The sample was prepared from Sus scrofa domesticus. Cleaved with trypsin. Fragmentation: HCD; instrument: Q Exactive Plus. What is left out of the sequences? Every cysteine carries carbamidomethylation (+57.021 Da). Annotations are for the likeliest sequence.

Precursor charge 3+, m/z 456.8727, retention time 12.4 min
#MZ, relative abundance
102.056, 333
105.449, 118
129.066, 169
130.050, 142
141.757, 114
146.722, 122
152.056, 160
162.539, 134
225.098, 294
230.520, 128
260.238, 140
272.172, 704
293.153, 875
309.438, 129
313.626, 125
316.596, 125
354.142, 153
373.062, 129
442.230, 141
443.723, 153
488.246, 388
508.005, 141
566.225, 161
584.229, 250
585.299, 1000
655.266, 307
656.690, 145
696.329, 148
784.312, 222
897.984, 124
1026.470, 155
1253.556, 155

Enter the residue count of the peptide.
Residues: 12.

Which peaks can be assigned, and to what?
{"imm E": 102.06, "b2": 225.10, "y2": 272.17, "y5^2+": 293.15, "b3": 354.14, "y4": 488.25, "b5-H2O": 566.23, "b5": 584.23, "y5": 585.30, "b6": 655.27, "y6-H2O": 696.33, "b7": 784.31}

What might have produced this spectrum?
SHETEAEPSEPR
Assignment confidence: 0.99

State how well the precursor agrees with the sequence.
The error is +0.7 ppm relative to the theoretical m/z of 456.8724.

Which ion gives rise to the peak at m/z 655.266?
m/z 655.266 is labelled b6, which refers to the first 6 residues (SHETEA), charge 1+.

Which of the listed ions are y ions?
y2, y4 and y5.